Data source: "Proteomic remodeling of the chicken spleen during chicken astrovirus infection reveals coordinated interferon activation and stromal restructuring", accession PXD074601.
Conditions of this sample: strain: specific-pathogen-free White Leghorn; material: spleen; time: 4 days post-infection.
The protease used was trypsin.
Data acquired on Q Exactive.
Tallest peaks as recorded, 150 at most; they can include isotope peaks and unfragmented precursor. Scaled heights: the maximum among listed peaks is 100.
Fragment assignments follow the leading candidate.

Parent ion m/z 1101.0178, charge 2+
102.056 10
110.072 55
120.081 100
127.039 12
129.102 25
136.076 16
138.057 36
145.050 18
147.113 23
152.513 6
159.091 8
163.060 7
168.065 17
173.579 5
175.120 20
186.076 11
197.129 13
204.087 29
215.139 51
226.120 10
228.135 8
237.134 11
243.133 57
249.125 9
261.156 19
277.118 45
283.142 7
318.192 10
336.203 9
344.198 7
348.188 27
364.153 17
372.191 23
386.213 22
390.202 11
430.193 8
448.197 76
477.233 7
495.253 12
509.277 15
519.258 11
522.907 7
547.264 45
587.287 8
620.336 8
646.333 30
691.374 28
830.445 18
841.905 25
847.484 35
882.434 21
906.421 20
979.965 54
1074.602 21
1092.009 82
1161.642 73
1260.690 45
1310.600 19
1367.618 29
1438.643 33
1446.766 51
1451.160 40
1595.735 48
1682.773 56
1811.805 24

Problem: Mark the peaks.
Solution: 147.11 y1+, 261.16 y2+, 348.19 y3+, 495.25 y4+, 691.37 y6+, 847.48 y7+, 1074.60 y9+, 1161.64 y10+, 1260.69 y11+, 1446.77 y13+, 1595.74 y14+, 1682.77 y15+, 841.91 y15++, 1811.81 y16+, 906.42 y16++, 979.97 y17++, 243.13 b2+, 390.20 b3+, 129.10 y1-H2O+, 830.45 y7-NH3+, 372.19 b3-H2O+, 102.06 a1+, 215.14 a2+, 1092.01 parent-H2O++, 197.13 int. PV, 228.14 int. QV, 249.13 int. FE-CO, 277.12 int. FE, 344.20 int. PVF, 477.23 int. LFES, 120.08 immonium F

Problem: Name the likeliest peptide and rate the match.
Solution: ELFESC(mmts)GEVSQVRPVFSNK 99%

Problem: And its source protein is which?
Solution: Spliceosome associated factor 3, U4/U6 recycling protein (SART3, A0A8V0ZQW6), residues 696 to 714.

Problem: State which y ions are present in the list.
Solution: y1, y2, y3, y4, y6, y7, y9, y10, y11, y13, y14, y15, y16 and y17.